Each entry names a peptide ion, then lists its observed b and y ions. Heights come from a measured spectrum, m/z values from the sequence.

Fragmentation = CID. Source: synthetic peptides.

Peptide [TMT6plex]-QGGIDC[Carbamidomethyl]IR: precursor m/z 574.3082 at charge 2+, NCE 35
(175.119, 7) y1
(288.203, 3) y2
(358.229, 19) b1
(415.250, 6) b2
(448.234, 95) y3
(472.272, 14) b3
(563.261, 2) y4
(585.356, 17) b4
(676.345, 2) y5
(700.383, 100) b5
(733.366, 5) y6
(790.388, 32) y7
(860.413, 24) b6
(973.497, 13) b7

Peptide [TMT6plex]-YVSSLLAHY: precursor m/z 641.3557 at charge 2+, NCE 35
(319.140, 24) y2
(390.177, 10) y3
(393.234, 2) b1
(492.302, 2) b2
(503.261, 3) y4
(550.819, 58) b8^2
(579.334, 2) b3
(616.345, 1) y5
(666.366, 4) b4
(779.450, 20) b5
(790.409, 1) y7
(889.478, 1) y8
(892.534, 34) b6
(963.571, 100) b7

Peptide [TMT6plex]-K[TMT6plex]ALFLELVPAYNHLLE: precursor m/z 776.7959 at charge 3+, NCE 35
(329.736, 1) b2^2
(386.278, 7) b3^2
(459.812, 4) b4^2
(478.745, 3) y8^2
(511.287, 3) y4
(516.354, 12) b5^2
(580.876, 57) b6^2
(625.330, 1) y5
(637.418, 85) b7^2
(686.952, 100) b8^2
(735.478, 3) b9^2
(788.394, 1) y6
(852.529, 9) b11^2
(909.550, 56) b12^2
(918.618, 1) b4
(956.484, 47) y8
(978.080, 5) b13^2
(1034.622, 1) b14^2
(1055.552, 5) y9
(1160.744, 1) b6
(1168.636, 3) y10
(1273.828, 3) b7
(1372.897, 13) b8

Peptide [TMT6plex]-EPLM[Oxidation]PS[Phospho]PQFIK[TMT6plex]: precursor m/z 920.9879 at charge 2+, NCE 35
(359.213, 32) b1
(376.276, 23) y1
(456.266, 6) b2
(489.360, 13) y2
(514.773, 2) y6^2
(563.299, 4) y7^2
(569.350, 12) b3
(636.428, 10) y3
(693.359, 21) y9^2
(716.385, 74) b4
(741.885, 21) y10^2
(764.487, 3) y4
(813.438, 1) b5
(861.540, 100) y5
(980.436, 3) b6
(1028.538, 38) y6
(1125.591, 50) y7
(1205.547, 4) b8
(1272.626, 3) y8
(1352.616, 3) b9
(1385.710, 9) y9
(1465.700, 11) b10
(1482.763, 14) y10

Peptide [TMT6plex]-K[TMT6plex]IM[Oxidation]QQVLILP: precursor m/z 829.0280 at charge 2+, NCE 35
(552.336, 1) b5^2
(587.428, 1) b1
(601.870, 8) b6^2
(658.412, 17) b7^2
(700.512, 2) b2
(714.954, 100) b8^2
(771.496, 92) b9^2

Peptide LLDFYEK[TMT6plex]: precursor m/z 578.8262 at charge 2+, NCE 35
(227.175, 19) b2
(342.202, 30) b3
(376.276, 91) y1
(408.229, 2) y4^2
(465.742, 14) y5^2
(489.271, 35) b4
(505.318, 100) y2
(522.284, 6) y6^2
(652.334, 53) b5
(668.382, 86) y3
(781.377, 30) b6
(815.450, 30) y4
(930.477, 57) y5

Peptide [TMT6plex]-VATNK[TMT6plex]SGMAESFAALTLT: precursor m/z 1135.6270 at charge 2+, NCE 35
(329.239, 2) b1
(400.276, 3) b2
(501.323, 2) b3
(518.318, 1) y5
(589.356, 1) y6
(659.881, 3) b9^2
(724.403, 11) b10^2
(736.424, 3) y7
(767.919, 5) b11^2
(823.456, 2) y8
(828.447, 1) y14^2
(841.453, 21) b12^2
(876.971, 54) b13^2
(885.469, 4) y15^2
(912.490, 100) b14^2
(935.993, 3) y16^2
(952.499, 15) y9
(969.032, 85) b15^2
(971.511, 11) y17^2
(972.624, 4) b5
(1019.556, 56) b16^2
(1023.536, 9) y10
(1059.656, 6) b6
(1076.098, 15) b17^2
(1116.678, 6) b7
(1211.598, 2) y12
(1247.718, 5) b8
(1318.755, 3) b9
(1447.798, 5) b10
(1534.830, 1) b11
(1681.898, 1) b12
(1752.935, 3) b13
(1823.973, 2) b14

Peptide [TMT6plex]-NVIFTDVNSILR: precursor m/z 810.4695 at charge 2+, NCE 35
(288.203, 1) y2
(344.213, 31) b1
(401.287, 1) y3
(443.282, 42) b2
(488.319, 2) y4
(556.366, 38) b3
(602.362, 6) y5
(701.430, 100) y6
(703.434, 23) b4
(816.457, 6) y7
(917.505, 21) y8
(919.509, 83) b6
(1018.577, 10) b7
(1064.573, 54) y9
(1132.620, 6) b8
(1177.658, 50) y10
(1219.652, 5) b9
(1276.726, 17) y11
(1332.736, 3) b10
(1445.820, 9) b11

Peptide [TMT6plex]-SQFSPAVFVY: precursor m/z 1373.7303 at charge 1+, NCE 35
(445.261, 6) b2
(592.329, 15) b3
(679.361, 43) b4
(695.376, 2) y6
(776.414, 2) b5
(847.451, 41) b6
(946.520, 89) b7
(1093.588, 86) b8
(1192.656, 100) b9

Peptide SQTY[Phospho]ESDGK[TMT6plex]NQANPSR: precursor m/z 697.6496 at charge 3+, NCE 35
(216.098, 4) b2
(317.146, 2) b3
(359.204, 27) y3
(473.247, 19) y4
(544.284, 13) y5
(560.175, 3) b4
(572.325, 4) y8^2
(600.836, 37) y9^2
(653.282, 14) b9^2
(658.349, 21) y10^2
(672.342, 11) y6
(689.218, 7) b5
(701.865, 5) y11^2
(710.303, 3) b10^2
(766.387, 25) y12^2
(774.332, 7) b11^2
(776.250, 1) b6
(786.385, 13) y7
(809.851, 12) b12^2
(866.872, 26) b13^2
(887.902, 49) y13^2
(891.277, 6) b7
(915.399, 2) b14^2
(938.425, 100) y14^2
(958.915, 3) b15^2

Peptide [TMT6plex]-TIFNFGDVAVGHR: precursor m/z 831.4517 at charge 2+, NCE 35
(312.178, 2) y2
(331.218, 14) b1
(369.199, 4) y3
(377.204, 8) y7^2
(444.302, 16) b2
(468.268, 4) y4
(536.270, 1) y10^2
(539.305, 7) y5
(591.370, 15) b3
(609.804, 3) y11^2
(638.373, 100) y6
(666.346, 6) y12^2
(705.413, 23) b4
(744.396, 7) b12^2
(753.400, 17) y7
(810.422, 21) y8
(852.482, 9) b5
(909.503, 4) b6
(957.490, 24) y9
(1024.530, 91) b7
(1071.533, 20) y10
(1123.599, 14) b8
(1194.636, 15) b9
(1218.601, 32) y11
(1293.704, 15) b10
(1331.686, 21) y12
(1350.725, 7) b11
(1487.784, 15) b12

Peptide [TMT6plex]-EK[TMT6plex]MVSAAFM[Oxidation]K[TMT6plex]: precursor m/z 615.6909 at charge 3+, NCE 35
(335.693, 3) y3^2
(359.213, 8) b1
(376.276, 19) y1
(424.259, 17) b3^2
(473.793, 42) b4^2
(517.309, 19) b5^2
(523.311, 13) y2
(552.828, 46) b6^2
(565.301, 3) y8^2
(588.347, 100) b7^2
(661.881, 33) b8^2
(670.380, 15) y3
(716.471, 2) b2
(735.398, 12) b9^2
(741.417, 10) y4
(743.930, 7) y9^2
(812.454, 42) y5
(847.511, 8) b3
(899.486, 9) y6
(946.580, 3) b4
(998.554, 2) y7
(1033.612, 1) b5
(1104.649, 2) b6
(1175.686, 3) b7

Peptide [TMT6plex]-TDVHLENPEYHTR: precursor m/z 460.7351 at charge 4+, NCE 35
(175.119, 2) y1
(207.116, 6) y3^2
(276.167, 7) y2
(288.648, 23) y4^2
(341.690, 15) b4^2
(398.232, 4) b5^2
(401.696, 14) y6^2
(413.226, 22) y3
(432.542, 25) y10^3
(446.245, 100) b2
(519.775, 71) b7^2
(522.258, 2) b11^3
(523.239, 5) y8^2
(545.313, 12) b3
(555.941, 1) b12^3
(568.301, 3) b8^2
(576.289, 42) y4
(579.781, 35) y9^2
(632.822, 40) b9^2
(648.310, 2) y10^2
(682.372, 2) b4
(705.331, 4) y5
(714.354, 4) b10^2
(802.384, 8) y6
(916.427, 2) y7
(924.499, 1) b6